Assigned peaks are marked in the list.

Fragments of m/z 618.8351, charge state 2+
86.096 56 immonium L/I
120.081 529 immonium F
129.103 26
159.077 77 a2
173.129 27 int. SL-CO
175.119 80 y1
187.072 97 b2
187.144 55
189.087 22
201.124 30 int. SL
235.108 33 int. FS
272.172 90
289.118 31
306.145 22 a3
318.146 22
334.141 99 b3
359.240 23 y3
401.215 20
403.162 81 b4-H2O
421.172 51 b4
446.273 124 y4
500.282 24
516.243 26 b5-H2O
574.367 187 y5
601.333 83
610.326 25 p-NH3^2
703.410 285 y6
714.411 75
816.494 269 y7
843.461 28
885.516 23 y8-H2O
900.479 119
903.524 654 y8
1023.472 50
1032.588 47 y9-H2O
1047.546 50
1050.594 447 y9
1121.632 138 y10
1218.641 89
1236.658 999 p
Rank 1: DAFSLEKSLAR [confident]
Mods: none; Chemical formula: C54H89N15O18; Precursor mass error: +3.8 ppm; Cleavages seen: 9 of 10; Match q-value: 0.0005; Observed mass: 1235.656 Da

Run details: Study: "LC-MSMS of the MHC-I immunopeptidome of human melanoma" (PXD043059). The biological source of the sample is Homo sapiens. Sample conditions: extract: MHC class I immunoprecipitated peptides. The peptides under study were measured in the absence of a protease digestion step. MS instrument: orbitrap.